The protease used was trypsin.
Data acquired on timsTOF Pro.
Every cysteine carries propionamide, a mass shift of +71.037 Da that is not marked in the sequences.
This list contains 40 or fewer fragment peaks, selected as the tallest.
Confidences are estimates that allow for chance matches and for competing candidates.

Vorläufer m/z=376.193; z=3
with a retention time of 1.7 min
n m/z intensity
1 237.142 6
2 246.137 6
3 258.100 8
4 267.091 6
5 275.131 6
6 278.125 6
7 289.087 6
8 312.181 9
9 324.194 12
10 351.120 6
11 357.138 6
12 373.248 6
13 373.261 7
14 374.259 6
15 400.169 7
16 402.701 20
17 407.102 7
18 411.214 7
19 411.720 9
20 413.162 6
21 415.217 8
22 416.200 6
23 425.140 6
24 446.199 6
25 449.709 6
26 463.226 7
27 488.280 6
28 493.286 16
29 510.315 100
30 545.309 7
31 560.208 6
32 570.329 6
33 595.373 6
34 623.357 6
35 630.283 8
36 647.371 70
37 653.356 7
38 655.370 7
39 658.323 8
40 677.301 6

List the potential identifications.
GFTCHHVVR
Conf.: 98%

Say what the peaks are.
373.261	y3
510.315	y4
647.371	y5
324.194	y5^2
411.214	y6^2
493.286	y4-NH3
402.701	y6-NH3^2
413.162	internal TCH